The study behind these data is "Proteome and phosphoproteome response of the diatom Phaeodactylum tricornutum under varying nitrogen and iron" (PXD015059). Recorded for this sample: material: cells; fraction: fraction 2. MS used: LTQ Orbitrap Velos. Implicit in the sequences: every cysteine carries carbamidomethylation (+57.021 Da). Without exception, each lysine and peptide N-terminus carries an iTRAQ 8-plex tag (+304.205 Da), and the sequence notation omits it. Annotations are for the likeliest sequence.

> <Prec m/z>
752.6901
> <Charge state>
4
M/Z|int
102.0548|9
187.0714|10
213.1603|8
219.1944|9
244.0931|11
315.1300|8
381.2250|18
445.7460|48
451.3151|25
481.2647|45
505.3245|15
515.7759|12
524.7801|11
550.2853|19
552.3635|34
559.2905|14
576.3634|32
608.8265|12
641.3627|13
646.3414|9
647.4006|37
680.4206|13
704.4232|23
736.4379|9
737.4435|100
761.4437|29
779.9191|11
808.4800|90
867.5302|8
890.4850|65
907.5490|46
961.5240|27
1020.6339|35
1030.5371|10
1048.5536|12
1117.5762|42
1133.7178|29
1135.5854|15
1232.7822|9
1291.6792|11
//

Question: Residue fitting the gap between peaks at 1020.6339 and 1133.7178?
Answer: The step is 113.0839; leucine or isoleucine (L/I) has residue mass 113.0841 and matches it.

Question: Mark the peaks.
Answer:
y1 451.3151
y2 552.3635
y3 680.4206
y4 737.4435
y5 808.4800
y6 907.5490
y7 1020.6339
y8 1133.7178
y9 1232.7822
b2 505.3245
b3 576.3634
b4 647.4006
b5 704.4232
b6 761.4437
b7 890.4850
b8 961.5240
b9 1048.5536
b10 1135.5854
b12 1291.6792
b9-18 1030.5371
b10-18 1117.5762
internal-GE 187.0714
internal-VL 213.1603
internal-GGE 244.0931
internal-AGGE 315.1300
E immonium 102.0548

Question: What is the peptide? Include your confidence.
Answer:
- SLAAGGEASSVGLTAAQVLLVAGQTK [secure]

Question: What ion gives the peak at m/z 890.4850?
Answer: The peak at m/z 890.4850 comes from b7, that is, the first 7 residues (SLAAGGE), charge 1+.